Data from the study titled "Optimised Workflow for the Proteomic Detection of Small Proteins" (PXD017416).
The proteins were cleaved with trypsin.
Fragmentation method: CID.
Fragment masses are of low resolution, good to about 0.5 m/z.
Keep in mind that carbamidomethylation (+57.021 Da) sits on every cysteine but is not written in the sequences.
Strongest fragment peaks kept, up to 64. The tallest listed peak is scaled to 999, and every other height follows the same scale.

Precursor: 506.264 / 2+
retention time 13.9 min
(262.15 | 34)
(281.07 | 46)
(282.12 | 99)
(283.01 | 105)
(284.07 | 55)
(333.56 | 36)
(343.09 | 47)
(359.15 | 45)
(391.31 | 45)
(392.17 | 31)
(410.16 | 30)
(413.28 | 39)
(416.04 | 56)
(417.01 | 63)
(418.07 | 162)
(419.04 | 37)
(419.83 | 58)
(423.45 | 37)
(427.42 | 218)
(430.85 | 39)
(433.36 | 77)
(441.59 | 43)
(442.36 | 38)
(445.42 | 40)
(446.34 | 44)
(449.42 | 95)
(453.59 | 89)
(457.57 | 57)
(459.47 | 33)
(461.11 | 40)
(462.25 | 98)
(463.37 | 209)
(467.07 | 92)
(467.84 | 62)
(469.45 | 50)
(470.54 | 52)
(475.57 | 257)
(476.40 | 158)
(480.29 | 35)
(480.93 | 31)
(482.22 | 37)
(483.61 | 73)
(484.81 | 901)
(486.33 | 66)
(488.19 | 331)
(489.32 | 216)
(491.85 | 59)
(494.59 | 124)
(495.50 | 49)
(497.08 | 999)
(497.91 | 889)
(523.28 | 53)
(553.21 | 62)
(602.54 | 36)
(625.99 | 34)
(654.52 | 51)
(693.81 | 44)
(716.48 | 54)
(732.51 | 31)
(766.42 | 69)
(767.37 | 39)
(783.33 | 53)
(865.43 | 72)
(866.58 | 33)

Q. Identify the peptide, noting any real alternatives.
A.
- [Carbamyl]-DHNIKVDK	0.85

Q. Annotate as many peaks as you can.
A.
262.15 y2
716.48 y6
427.42 y7^2
410.16 b3
523.28 b4
865.43 b7
497.08 p-18^2
866.58 b7+i

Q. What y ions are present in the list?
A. y2, y6 and y7.

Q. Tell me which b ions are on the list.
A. b3, b4 and b7.

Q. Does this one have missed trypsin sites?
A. 1, C-terminal to K5.